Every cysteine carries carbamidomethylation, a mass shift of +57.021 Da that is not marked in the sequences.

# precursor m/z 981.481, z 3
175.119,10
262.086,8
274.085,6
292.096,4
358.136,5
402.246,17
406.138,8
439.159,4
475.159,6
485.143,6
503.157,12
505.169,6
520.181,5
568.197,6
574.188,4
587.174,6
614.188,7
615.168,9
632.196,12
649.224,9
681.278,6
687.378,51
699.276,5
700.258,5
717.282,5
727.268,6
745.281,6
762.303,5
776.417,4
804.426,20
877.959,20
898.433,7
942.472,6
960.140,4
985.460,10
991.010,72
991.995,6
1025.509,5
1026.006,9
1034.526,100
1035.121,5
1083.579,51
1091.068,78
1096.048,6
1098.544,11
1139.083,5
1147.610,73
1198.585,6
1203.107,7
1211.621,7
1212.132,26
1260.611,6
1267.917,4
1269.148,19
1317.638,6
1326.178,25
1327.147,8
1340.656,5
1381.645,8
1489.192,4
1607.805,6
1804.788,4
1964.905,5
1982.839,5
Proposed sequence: GSM[+15.9949]NNELLSPEFGPVRDPLADGVEGLGR
Conf.: confident
Chemical formula: C125H200N36O44S | Calculated monoisotopic mass: 2941.4240 Da | Cleavages seen: 13 of 27 | Protein match: Membrane-associated phosphatidylinositol transfer protein 1 (PITPNM1, O00562) | Location: 592-619 | Order taken from the database: G1-M3, P10-E11, G13-D17, P18-D21, G22-E24, G25-G27
Ions assigned:
175.119,10 (y1)
262.086,8 (internal M[+15.9949]N)
274.085,6 (b3-H2O)
292.096,4 (b3)
358.136,5 (internal NNE)
402.246,17 (y4)
406.138,8 (b4)
439.159,4 (unknown)
475.159,6 (unknown)
485.143,6 (unknown)
503.157,12 (b5-NH3)
505.169,6 (internal M[+15.9949]NNE)
520.181,5 (b5)
568.197,6 (unknown)
574.188,4 (unknown)
587.174,6 (unknown)
614.188,7 (unknown)
615.168,9 (unknown)
632.196,12 (b6-NH3)
649.224,9 (b6)
681.278,6 (unknown)
687.378,51 (y7)
699.276,5 (unknown)
700.258,5 (unknown)
717.282,5 (unknown)
727.268,6 (unknown)
745.281,6 (b7-NH3)
762.303,5 (b7)
776.417,4 (unknown)
804.426,20 (y16++)
877.959,20 (y17++)
898.433,7 (unknown)
942.472,6 (unknown)
960.140,4 (unknown)
985.460,10 (unknown)
991.010,72 (y19++)
991.995,6 (unknown)
1025.509,5 (unknown)
1026.006,9 (y20-NH3++)
1034.526,100 (y20++)
1035.121,5 (unknown)
1083.579,51 (y11)
1091.068,78 (y21++)
1096.048,6 (unknown)
1098.544,11 (unknown)
1139.083,5 (unknown)
1147.610,73 (y22++)
1198.585,6 (unknown)
1203.107,7 (unknown)
1211.621,7 (unknown)
1212.132,26 (y23++)
1260.611,6 (unknown)
1267.917,4 (unknown)
1269.148,19 (y24++)
1317.638,6 (unknown)
1326.178,25 (y25++)
1327.147,8 (unknown)
1340.656,5 (unknown)
1381.645,8 (unknown)
1489.192,4 (unknown)
1607.805,6 (unknown)
1804.788,4 (unknown)
1964.905,5 (unknown)
1982.839,5 (unknown)

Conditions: Sample: Homo sapiens. Conditions of this sample: clinical group: histologically normal; time: adult; material: retina; extract: basic reversed-phase peptide fractionation; method: basic reversed-phase fractionation, LTQ Orbitrap Elite; fraction: 12. The proteins had been digested by trypsin. The spectra were recorded with HCD fragmentation.